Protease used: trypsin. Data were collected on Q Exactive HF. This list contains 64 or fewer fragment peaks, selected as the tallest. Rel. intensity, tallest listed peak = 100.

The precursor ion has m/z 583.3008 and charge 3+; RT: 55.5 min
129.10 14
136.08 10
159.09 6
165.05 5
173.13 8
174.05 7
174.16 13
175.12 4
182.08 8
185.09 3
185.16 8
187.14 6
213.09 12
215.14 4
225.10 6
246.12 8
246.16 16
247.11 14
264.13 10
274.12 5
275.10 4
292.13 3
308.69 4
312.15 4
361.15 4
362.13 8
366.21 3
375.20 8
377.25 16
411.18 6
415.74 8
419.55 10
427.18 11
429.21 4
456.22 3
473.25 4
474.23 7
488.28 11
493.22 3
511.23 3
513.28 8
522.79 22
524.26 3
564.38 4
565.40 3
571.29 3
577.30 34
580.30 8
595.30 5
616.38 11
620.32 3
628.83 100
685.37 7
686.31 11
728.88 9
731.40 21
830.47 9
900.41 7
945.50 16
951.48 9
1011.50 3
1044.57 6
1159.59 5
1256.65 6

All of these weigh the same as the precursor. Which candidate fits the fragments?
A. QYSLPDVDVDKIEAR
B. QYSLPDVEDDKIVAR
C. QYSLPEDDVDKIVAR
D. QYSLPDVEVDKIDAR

Candidate A, QYSLPDVDVDKIEAR. Series b and y, matched ions: 21 for A, 13 for B, 9 for C and 13 for D.

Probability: 99%
Ion assignments: y(1) (175.12), y(2) (246.16), y(3) (375.20), y(4) (488.28), y(5) (616.38), y(5)++ (308.69), y(6) (731.40), y(6)++ (366.21), y(7) (830.47), y(7)++ (415.74), y(8) (945.50), y(8)++ (473.25), y(9) (1044.57), y(9)++ (522.79), y(10) (1159.59), y(10)++ (580.30), y(11) (1256.65), y(11)++ (628.83), y(12)++ (685.37), y(13)++ (728.88), b(2) (292.13), b(2)-H2O (274.12), b(2)-NH3 (275.10), b(3)-H2O (361.15), b(3)-NH3 (362.13), b(4)-H2O (474.23), b(5)-H2O (571.29), b(6)-H2O (686.31), b(8)-H2O (900.41), a(2) (264.13), prec-H2O+++ (577.30), int(PD-CO) (185.09), int(PD) (213.09), int(PDV) (312.15), int(PDVD) (427.18), imm(Y) (136.08)